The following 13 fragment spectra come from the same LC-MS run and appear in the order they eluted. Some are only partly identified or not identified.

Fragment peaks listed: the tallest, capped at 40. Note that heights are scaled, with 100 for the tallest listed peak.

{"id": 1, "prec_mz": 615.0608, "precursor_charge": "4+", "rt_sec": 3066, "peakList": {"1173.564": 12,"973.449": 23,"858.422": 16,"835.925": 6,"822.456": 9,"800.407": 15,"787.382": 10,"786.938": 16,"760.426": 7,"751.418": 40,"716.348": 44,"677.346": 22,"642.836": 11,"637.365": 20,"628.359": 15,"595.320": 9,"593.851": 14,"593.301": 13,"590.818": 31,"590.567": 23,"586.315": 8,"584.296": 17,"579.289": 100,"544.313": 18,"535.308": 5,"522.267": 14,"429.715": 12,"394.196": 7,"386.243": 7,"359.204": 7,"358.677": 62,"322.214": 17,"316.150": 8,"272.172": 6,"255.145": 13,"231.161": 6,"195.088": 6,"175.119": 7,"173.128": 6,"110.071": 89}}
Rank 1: (tmtpro)-RIS(ph)QTSQVSIDAAHGYSPR - 0.98
Formula: C95[13C]7H167N30[15N]2O36P; Share of listed intensity explained: 93%; From protein: Ryanodine receptor 2 (Ryr2, E9Q401); Position in protein: 2805-2823; Measured neutral mass: 2456.214 Da
Identified fragments: {"imm H": 110.071, "y1": 175.119, "int. HG": 195.088, "b1(2+)": 231.161, "y2-17": 255.145, "y2": 272.172, "int. SID": 316.150, "b3-98(2+)": 322.214, "y6(2+)": 358.677, "y3": 359.204, "b4-98(2+)": 386.243, "y7(2+)": 394.196, "y8(2+)": 429.715, "y4": 522.267, "b7-98(2+)": 544.313, "y5": 579.289, "b7-18(2+)": 584.296, "precursor-98(4+)": 590.567, "precursor-98(4+) iso1": 590.818, "b7(2+)": 593.301, "b8-98(2+)": 593.851, "b9-98(2+)": 637.365, "b8(2+)": 642.836, "b9-18(2+)": 677.346, "y6": 716.348, "b11-98(2+)": 751.418, "b12-98(2+)": 786.938, "y7": 787.382, "b11(2+)": 800.407, "b13-98(2+)": 822.456, "b12(2+)": 835.925, "y8": 858.422, "y9": 973.449, "y11": 1173.564}

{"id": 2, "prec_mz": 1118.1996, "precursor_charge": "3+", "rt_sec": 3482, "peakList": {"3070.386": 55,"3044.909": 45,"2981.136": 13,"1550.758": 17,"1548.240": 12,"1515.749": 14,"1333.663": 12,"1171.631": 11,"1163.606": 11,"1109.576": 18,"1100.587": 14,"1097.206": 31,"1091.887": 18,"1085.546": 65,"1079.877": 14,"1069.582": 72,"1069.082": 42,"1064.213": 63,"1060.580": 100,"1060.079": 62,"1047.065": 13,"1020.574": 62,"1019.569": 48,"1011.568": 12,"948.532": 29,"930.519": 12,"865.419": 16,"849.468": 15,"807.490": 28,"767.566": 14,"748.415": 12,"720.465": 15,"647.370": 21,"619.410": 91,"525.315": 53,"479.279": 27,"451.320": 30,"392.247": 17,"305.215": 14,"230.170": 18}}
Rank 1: (tmtpro)-TASEGDGGAAGGAGTAGGRPM(ox)SVAGSPLS(ph)PGPVR - 0.50; alternatively (tmtpro)-TASEGDGGAAGGAGTAGGRPM(ox)SVAGS(ph)PLSPGPVR - 0.10
Measured neutral mass: 3351.577 Da
Identified fragments for the leading candidate: {"cleaved tag": 305.215, "y5": 525.315, "b6": 865.419, "y10-98": 948.532, "y11-98": 1019.569, "precursor-98(3+)": 1085.546}

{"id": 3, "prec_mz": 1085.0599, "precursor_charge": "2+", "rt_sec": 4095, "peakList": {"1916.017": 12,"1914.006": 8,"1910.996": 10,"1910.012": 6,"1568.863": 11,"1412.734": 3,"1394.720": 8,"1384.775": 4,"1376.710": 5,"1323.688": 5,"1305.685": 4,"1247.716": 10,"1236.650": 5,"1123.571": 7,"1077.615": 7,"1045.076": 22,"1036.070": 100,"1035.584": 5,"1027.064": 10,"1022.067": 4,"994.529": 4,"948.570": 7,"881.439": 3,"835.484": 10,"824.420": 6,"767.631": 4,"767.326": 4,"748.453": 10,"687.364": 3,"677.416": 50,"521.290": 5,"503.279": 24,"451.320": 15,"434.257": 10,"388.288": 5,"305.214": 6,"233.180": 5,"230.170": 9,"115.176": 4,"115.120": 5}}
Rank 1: (tmtpro)-ES(ph)PSHGLELSAPEK(tmtpro) - 0.90; alternatively (tmtpro)-ESPS(ph)HGLELSAPEK(tmtpro) - 0.05
Formula: C79[13C]14H152N19[15N]4O33P; Share of listed intensity explained: 71%; From protein: Long-chain-fatty-acid--CoA ligase ACSBG1 (Acsbg1, Q99PU5); Position in protein: 52-65; Measured neutral mass: 2168.105 Da
Identified fragments for the leading candidate: {"cleaved tag": 305.214, "b1": 434.257, "y1": 451.320, "b2-98": 503.279, "y3": 677.416, "b4-98": 687.364, "y4": 748.453, "b4-18": 767.326, "b5-98": 824.420, "y5": 835.484, "b6-98": 881.439, "y6": 948.570, "b7-98": 994.529, "precursor-98(2+)": 1036.070, "y7": 1077.615, "b8-98": 1123.571, "b9-98": 1236.650, "y9": 1247.716, "b10-98": 1323.688, "y10": 1384.775, "b11-98": 1394.720, "y12": 1568.863}

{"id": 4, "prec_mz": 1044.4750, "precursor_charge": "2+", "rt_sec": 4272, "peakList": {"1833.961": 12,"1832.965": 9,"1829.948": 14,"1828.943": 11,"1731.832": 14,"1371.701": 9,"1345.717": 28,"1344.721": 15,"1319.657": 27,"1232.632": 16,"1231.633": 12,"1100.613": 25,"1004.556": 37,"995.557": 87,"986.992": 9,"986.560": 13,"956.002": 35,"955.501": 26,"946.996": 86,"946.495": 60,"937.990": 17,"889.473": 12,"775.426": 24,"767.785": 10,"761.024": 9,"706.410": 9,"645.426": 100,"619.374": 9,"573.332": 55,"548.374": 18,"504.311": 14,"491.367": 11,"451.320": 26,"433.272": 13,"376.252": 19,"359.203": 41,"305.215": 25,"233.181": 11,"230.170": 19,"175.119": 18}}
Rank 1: (tmtpro)-AQS(ph)PSYVTSTGVS(ph)PSR - 0.60; alternatively (tmtpro)-AQS(ph)PSYVTS(ph)TGVSPSR - 0.10; alternatively (tmtpro)-AQS(ph)PS(ph)YVTSTGVSPSR - 0.05; alternatively (tmtpro)-AQS(ph)PSYVT(ph)STGVSPSR - 0.05
From protein: Plakophilin-4 (Pkp4, Q68FH0); Position in protein: 218-233; Measured neutral mass: 2086.935 Da
Identified fragments for the leading candidate: {"y1": 175.119, "cleaved tag": 305.215, "y3": 359.203, "b1": 376.252, "b2": 504.311, "b3-98": 573.332, "y13-98": 1319.657}

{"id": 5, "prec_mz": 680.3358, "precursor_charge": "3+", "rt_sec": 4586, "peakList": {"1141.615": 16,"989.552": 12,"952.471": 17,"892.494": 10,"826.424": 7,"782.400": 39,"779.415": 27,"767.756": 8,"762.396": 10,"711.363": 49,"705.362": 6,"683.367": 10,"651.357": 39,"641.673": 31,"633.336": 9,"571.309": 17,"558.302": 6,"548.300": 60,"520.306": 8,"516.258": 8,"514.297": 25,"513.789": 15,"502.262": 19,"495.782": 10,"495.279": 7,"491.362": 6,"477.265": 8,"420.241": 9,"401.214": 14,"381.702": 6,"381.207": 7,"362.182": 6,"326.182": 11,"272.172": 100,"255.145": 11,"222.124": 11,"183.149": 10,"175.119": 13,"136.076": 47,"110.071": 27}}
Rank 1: (tmtpro)-DGAYATS(ph)PLQHLEPR - 0.95; alternatively (tmtpro)-DGAYAT(ph)SPLQHLEPR - 0.05
Formula: C80[13C]7H137N22[15N]2O30P; Share of listed intensity explained: 75%; From protein: RIKEN cDNA B630019K06 gene (B630019K06Rik, Q7TNS5); Position in protein: 91-105; Measured neutral mass: 2037.986 Da
Identified fragments for the leading candidate: {"imm H": 110.071, "imm Y": 136.076, "y1": 175.119, "y2-17": 255.145, "y2": 272.172, "y5(2+)": 326.182, "y6-18(2+)": 381.207, "y6-17(2+)": 381.702, "y3": 401.214, "b1": 420.241, "b2": 477.265, "y8(2+)": 495.279, "y4": 514.297, "a3": 520.306, "b3": 548.300, "y5": 651.357, "a4": 683.367, "b4": 711.363, "y6-17": 762.396, "y6": 779.415, "b5": 782.400, "y7": 892.494, "b7-98": 952.471, "y8": 989.552}

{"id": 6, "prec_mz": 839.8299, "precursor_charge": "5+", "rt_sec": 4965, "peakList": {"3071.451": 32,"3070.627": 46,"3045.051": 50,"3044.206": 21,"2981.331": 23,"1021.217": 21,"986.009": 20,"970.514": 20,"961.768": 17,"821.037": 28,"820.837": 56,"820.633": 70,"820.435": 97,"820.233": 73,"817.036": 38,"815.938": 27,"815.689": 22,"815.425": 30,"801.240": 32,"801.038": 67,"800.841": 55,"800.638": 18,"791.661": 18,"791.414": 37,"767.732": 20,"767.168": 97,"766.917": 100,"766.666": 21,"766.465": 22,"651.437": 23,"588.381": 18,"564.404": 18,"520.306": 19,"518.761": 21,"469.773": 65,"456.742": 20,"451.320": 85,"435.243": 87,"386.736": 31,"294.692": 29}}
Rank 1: (tmtpro)-SS(ph)ELEGDTITLK(tmtpro)PRPSADLTNSSAPS(ph)PSHK(tmtpro) - 0.25; alternatively (tmtpro)-SSELEGDT(ph)ITLK(tmtpro)PRPSADLTNSSAPS(ph)PSHK(tmtpro) - 0.10
Measured neutral mass: 4194.113 Da
Identified fragments for the leading candidate: {"y2(2+)": 294.692, "y4(2+)": 386.736, "y1": 451.320, "y6-98(2+)": 469.773, "y6(2+)": 518.761, "y2": 588.381, "precursor-98(5+)": 820.233, "precursor-98(5+) iso1": 820.435, "precursor-98(5+) iso2": 820.633, "precursor-98(5+) iso3": 820.837}

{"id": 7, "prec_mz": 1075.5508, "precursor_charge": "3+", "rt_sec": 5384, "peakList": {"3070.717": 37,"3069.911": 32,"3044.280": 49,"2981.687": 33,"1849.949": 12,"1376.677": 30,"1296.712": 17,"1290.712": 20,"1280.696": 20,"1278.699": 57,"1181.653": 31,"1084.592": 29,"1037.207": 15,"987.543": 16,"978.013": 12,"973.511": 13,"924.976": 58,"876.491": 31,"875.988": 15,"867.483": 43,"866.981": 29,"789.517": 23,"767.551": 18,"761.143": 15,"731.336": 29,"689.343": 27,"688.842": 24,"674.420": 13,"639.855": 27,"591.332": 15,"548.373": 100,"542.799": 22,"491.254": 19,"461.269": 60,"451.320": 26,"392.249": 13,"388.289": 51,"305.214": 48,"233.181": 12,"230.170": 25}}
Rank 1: (tmtpro)-SS(ph)PC(cam)STGEILK(tmtpro)PPPPSEGS(ph)PK(tmtpro) - 0.80; alternatively (tmtpro)-SSPC(cam)S(ph)TGEILK(tmtpro)PPPPSEGS(ph)PK(tmtpro) - 0.05
From protein: Calmodulin-regulated spectrin-associated protein 3 (Camsap3, Q80VC9); Position in protein: 530-550; Measured neutral mass: 3223.631 Da
Identified fragments for the leading candidate: {"cleaved tag": 305.214, "b1": 392.249, "y1": 451.320, "b2-98": 461.269, "y8-98(2+)": 542.799, "y2": 548.373, "y9-98(2+)": 591.332, "y10-98(2+)": 639.855, "y4-98": 674.420, "y10(2+)": 688.842, "y10(2+) iso1": 689.343, "b11-98(2+)": 875.988, "b11(2+)": 924.976, "b12(2+)": 973.511, "y7-98": 987.543, "y8-98": 1084.592, "y9-98": 1181.653, "y10-98": 1278.699, "y10": 1376.677}

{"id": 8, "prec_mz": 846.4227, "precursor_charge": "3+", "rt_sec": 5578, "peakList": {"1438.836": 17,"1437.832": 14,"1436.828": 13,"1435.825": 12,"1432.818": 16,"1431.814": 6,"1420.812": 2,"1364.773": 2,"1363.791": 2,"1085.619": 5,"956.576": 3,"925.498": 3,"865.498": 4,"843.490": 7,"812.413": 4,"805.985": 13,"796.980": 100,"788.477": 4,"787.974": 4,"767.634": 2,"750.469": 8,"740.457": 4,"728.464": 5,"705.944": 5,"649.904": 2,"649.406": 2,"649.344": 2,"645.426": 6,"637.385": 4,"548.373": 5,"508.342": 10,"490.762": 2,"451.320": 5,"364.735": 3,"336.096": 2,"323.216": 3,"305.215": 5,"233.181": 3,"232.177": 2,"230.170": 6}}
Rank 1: (tmtpro)-SQEYLLDEGM(ox)APGT(ph)PPK(tmtpro) - 0.90
Formula: C96[13C]14H176N21[15N]4O38PS; Share of listed intensity explained: 13%; From protein: Caskin-1 (Caskin1, Q6P9K8); Position in protein: 728-744; Measured neutral mass: 2536.246 Da
Identified fragments: {"cleaved tag": 305.215, "y3(2+)": 323.216, "y4-98(2+)": 364.735, "y1": 451.320, "y6(2+)": 490.762, "y2": 548.373, "y3": 645.426, "b3": 649.344, "y4-98": 728.464, "b4": 812.413, "b5": 925.498}

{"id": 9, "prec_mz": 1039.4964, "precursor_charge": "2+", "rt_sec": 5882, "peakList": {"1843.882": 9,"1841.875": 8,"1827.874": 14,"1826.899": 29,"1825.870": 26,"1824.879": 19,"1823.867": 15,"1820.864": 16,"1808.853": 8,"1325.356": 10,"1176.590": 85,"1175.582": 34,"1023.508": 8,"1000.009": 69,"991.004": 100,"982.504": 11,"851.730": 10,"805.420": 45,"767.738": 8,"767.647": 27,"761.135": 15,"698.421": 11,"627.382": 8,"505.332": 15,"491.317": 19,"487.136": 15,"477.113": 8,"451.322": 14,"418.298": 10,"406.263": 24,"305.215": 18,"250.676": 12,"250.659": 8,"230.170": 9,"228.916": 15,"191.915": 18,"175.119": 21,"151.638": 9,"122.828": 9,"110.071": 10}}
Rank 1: (tmtpro)-TVC(cam)GT(ph)PGYC(cam)APEILR - 0.90
Formula: C80[13C]7H142N21[15N]2O29PS2; Share of listed intensity explained: 21%; From protein: Calcium/calmodulin-dependent protein kinase type IV (Camk4, P08414); Position in protein: 196-210; Measured neutral mass: 2076.978 Da
Identified fragments: {"y1": 175.119, "cleaved tag": 305.215, "b1": 406.263, "b2": 505.332, "y5": 627.382, "y6": 698.421, "b5-98": 805.420, "y10": 1175.582}

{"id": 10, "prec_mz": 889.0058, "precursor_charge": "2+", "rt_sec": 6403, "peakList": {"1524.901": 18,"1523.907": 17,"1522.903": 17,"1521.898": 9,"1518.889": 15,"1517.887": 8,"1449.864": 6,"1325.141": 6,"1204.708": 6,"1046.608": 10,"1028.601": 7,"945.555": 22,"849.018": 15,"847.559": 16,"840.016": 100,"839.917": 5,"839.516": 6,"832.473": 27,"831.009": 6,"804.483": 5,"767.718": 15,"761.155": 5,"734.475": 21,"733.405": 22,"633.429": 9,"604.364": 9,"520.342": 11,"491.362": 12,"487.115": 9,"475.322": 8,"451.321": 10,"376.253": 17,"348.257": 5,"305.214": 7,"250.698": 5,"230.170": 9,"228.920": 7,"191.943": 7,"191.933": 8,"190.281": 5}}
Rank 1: (tmtpro)-AVEEVITIS(ph)K(tmtpro) - 0.99
Formula: C64[13C]14H136N13[15N]4O26P; Share of listed intensity explained: 60%; From protein: Neurofilament medium polypeptide (Nefm, P08553); Position in protein: 675-684; Measured neutral mass: 1775.997 Da
Identified fragments: {"cleaved tag": 305.214, "a1": 348.257, "b1": 376.253, "y1": 451.321, "b2": 475.322, "y2-98": 520.342, "b3": 604.364, "y3-98": 633.429, "b4": 733.405, "y4-98": 734.475, "a5": 804.483, "b5": 832.473, "precursor-98(2+)": 840.016, "y5-98": 847.559, "b6": 945.555, "b7-18": 1028.601, "b7": 1046.608, "y8-98": 1204.708}

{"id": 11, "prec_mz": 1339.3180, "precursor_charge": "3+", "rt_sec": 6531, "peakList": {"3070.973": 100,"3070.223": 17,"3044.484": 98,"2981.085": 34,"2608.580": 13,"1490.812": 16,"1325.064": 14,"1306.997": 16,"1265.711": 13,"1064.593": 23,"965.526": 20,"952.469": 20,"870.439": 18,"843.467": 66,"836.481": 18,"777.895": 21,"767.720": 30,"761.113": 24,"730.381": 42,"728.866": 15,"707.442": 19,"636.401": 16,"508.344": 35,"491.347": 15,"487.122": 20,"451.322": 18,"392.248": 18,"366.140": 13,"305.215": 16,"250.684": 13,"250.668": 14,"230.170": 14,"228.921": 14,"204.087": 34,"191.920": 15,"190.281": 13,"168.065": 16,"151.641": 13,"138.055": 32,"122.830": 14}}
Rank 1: (tmtpro)-SNSHLPANSQDVQGYITNQS(ph)PESIVEEAQGK(tmtpro) - 0.75; alternatively (tmtpro)-SNSHLPANSQDVQGYIT(ph)NQSPESIVEEAQGK(tmtpro) - 0.10; alternatively (tmtpro)-SNSHLPANSQDVQGY(ph)ITNQSPESIVEEAQGK(tmtpro) - 0.05
From protein: Ankyrin repeat domain-containing protein 17 (Ankrd17, Q99NH0); Position in protein: 780-810; Measured neutral mass: 4014.932 Da
Identified fragments for the leading candidate: {"cleaved tag": 305.215, "b1": 392.248, "y1": 451.322, "y2": 508.344, "y3": 636.401, "y4": 707.442, "b4": 730.381, "b12(2+)": 777.895, "y5": 836.481, "b5": 843.467, "b14(2+)": 870.439, "y6": 965.526, "y7": 1064.593, "y11": 1490.812}

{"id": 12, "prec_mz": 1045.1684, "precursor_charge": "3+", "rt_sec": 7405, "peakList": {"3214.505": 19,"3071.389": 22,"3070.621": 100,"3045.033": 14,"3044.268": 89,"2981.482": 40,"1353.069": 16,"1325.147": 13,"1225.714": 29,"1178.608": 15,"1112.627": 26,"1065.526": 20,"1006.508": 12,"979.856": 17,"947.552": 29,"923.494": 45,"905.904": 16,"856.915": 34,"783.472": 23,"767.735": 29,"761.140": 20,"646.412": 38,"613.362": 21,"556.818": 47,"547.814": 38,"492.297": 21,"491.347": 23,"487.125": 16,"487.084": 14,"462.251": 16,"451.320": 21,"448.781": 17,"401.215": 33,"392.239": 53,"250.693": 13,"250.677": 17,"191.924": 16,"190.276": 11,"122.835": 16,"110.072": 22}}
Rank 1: (tmtpro)-ELVHLSELPPTPLHISEDS(ph)SS(ph)PER - 0.20; alternatively (tmtpro)-ELVHLSELPPTPLHIS(ph)EDSSS(ph)PER - 0.20; alternatively (tmtpro)-ELVHLSELPPTPLHISEDSS(ph)S(ph)PER - 0.15; alternatively (tmtpro)-ELVHLSELPPTPLHIS(ph)EDS(ph)SSPER - 0.10
Measured neutral mass: 3132.483 Da
Identified fragments for the leading candidate: {"imm H": 110.072, "b4(2+)": 392.239, "y3": 401.215, "b5(2+)": 448.781, "b6(2+)": 492.297, "b7-18(2+)": 547.814, "b7(2+)": 556.818, "b8(2+)": 613.362, "b3": 646.412, "b4": 783.472, "y16-98(2+)": 905.904, "b7": 1112.627, "b8": 1225.714}

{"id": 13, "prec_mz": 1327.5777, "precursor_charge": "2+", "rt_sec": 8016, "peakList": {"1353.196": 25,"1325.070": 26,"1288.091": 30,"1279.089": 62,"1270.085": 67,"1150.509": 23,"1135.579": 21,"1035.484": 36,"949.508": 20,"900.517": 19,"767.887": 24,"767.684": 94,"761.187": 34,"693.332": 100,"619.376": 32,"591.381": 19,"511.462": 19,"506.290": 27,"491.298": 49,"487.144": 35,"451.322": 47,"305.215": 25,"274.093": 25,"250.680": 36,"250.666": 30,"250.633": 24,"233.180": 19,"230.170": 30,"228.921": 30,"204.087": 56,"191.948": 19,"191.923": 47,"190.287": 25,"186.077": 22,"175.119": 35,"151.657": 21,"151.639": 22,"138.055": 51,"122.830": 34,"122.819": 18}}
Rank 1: (tmtpro)-SNISGWWSS(ph)DDNLDGEGGAFR - 0.50; alternatively (tmtpro)-SNISGWWS(ph)SDDNLDGEGGAFR - 0.35
From protein: Disks large-associated protein 4 (Dlgap4, B1AZP2); Position in protein: 199-219; Measured neutral mass: 2653.141 Da
Identified fragments for the leading candidate: {"y1": 175.119, "cleaved tag": 305.215, "b2": 506.290, "a3": 591.381, "b3": 619.376, "y7": 693.332, "b6": 949.508, "y10": 1035.484, "b7": 1135.579, "y11": 1150.509}

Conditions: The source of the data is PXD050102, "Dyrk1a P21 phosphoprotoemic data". The sample comes from Mus musculus. Experimental condition: material: whole brain; time: postnatal day 21; extract: phosphopeptide immunoaffinity enrichment. Protein digestion was performed with trypsin. The instrument was Orbitrap Fusion, and the fragmentation method was HCD.